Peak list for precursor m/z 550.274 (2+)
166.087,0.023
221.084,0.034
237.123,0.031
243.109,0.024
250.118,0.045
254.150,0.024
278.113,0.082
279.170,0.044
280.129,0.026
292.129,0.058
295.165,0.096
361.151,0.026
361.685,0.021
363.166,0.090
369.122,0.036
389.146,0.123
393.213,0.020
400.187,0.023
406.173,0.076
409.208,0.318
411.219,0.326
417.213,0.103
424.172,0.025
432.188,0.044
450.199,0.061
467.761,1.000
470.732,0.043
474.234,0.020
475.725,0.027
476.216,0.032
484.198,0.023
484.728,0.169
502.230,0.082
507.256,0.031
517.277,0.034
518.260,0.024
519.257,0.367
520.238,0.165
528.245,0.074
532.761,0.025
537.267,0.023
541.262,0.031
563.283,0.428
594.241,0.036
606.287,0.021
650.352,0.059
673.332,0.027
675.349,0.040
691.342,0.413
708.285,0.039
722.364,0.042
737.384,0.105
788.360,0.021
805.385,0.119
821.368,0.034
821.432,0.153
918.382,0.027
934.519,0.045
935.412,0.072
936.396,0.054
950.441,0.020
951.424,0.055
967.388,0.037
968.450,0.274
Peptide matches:
1. AYQSIQNYL (high, 99%)
Modifications: none
Calculated monoisotopic mass: 1098.5346 Da
Intensity explained: 46%
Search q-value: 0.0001
Protein: ER degradation-enhancing alpha-mannosidase-like protein 1 (EDEM1, Q92611)
Position in protein: 395-403
Measured neutral mass: 1098.533 Da
Peak labels:
mz,ion
295.165,y2
363.166,b3
406.173,internal QNY
409.208,y3
432.188,b4-H2O
450.199,b4
519.257,y4-H2O
520.238,y4-NH3
537.267,y4
563.283,b5
650.352,y5
673.332,b6-H2O
691.342,b6
737.384,y6
788.360,b7-NH3
805.385,b7
950.441,b8-H2O
951.424,b8-NH3
968.450,b8

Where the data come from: The sample comes from Homo sapiens. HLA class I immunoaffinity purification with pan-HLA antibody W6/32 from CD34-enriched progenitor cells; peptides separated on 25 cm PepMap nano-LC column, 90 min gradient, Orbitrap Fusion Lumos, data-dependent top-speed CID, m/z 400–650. No enzymatic digestion preceded the measurement of these peptides. MS/MS fragmentation: CID.